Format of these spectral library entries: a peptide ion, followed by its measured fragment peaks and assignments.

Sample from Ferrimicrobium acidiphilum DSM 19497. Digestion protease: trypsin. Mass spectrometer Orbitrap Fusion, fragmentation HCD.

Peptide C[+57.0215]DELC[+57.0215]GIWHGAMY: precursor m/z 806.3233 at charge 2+
1451.618,"8" <y12>
1430.605,"7"
1413.808,"10"
1387.704,"10"
1369.688,"8"
1336.587,"22" <y11>
1318.551,"9"
1300.742,"9"
1299.524,"44" <b11>
1228.481,"9" <b10>
1207.541,"40" <y10>
1199.669,"17"
1131.747,"9"
1117.569,"20"
1104.582,"14"
1094.457,"100" <y9>
1030.594,"29"
1004.490,"30"
959.571,"7"
957.561,"17"
934.429,"73" <y8>
913.381,"15"
905.419,"11"
885.434,"7"
877.409,"10" <y7>
858.495,"45"
848.332,"8" <b7>
820.350,"8"
797.317,"10" <p-18(2+)>
796.890,"7"
782.345,"15"
780.403,"7"
764.320,"46" <y6>
746.425,"8"
745.412,"31"
715.790,"11" <b12(2+)>
706.364,"9"
694.354,"33"
677.791,"8"
650.266,"27" <b11(2+)>
636.272,"23"
622.312,"7"
614.754,"9" <b10(2+)>
609.815,"9"
578.241,"33" <y5>
535.226,"7"
518.194,"34" <b4>
490.195,"10" <a4>
452.204,"11" <int. WHGA>
405.108,"93" <b3>
313.122,"22" <y2>
276.065,"45" <b2>
265.837,"6"
245.077,"6" <int. DE>
230.060,"6"
208.200,"6"
185.056,"10"
182.082,"7" <y1>
173.389,"22"
167.265,"5"
147.847,"22"
Estimated probability: 0.99

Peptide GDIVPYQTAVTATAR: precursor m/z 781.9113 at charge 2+
1277.685,"2" <y12>
1178.617,"100" <y11>
1161.599,"2" <y11-17>
1160.608,"2" <y11-18>
1134.593,"1"
1081.564,"8" <y10>
918.502,"13" <y9>
901.476,"1" <y9-17>
790.444,"14" <y8>
689.395,"6" <y7>
660.336,"1" <int. PYQTAV>
639.348,"4" <y12(2+)>
618.357,"5" <y6>
589.813,"19" <y11(2+)>
580.807,"3" <y11-18(2+)>
561.265,"1" <int. PYQTA>
543.256,"1"
519.289,"4" <y5>
490.231,"1" <int. PYQT>
450.748,"1" <y9-18(2+)>
418.242,"1" <y4>
389.182,"5" <int. PYQ>
385.209,"3" <b4>
357.213,"3" <a4>
286.140,"25" <b3>
261.123,"4" <int. PY>
258.145,"3" <a3>
233.128,"4" <int. PY-28>
Estimated probability: 0.99

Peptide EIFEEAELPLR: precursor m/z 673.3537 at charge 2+
1214.650,"3"
1213.623,"3"
1142.589,"26"
1132.303,"2"
1103.570,"21" <y9>
1045.543,"14"
996.507,"2"
956.504,"15" <y8>
932.456,"51"
860.480,"2"
827.461,"20" <y7>
821.367,"3"
819.375,"22"
753.411,"2"
704.344,"5"
698.419,"14" <y6>
681.385,"2"
627.381,"10" <y5>
607.822,"7"
607.317,"3"
575.297,"3"
574.246,"2"
571.801,"100"
568.299,"2"
562.788,"2"
543.280,"2" <y9-18(2+)>
498.339,"6" <y4>
462.218,"5"
459.223,"3"
439.253,"2"
406.162,"4" <int. FEE>
391.184,"2"
390.201,"2" <b3>
385.256,"7" <y3>
358.161,"2"
327.157,"2"
324.227,"5" <int. LPL>
300.136,"4"
294.869,"2"
277.117,"7"
262.138,"4"
259.091,"2"
249.122,"3"
243.133,"6" <b2>
225.726,"2"
220.685,"2"
215.138,"10" <a2>
213.940,"1"
211.143,"19"
211.126,"2"
203.084,"8"
197.130,"1"
183.148,"23"
183.133,"2"
175.089,"13"
173.381,"2"
156.230,"1"
147.112,"2"
130.068,"3"
129.102,"1"
120.080,"6" <immonium F>
Estimated probability: 0.99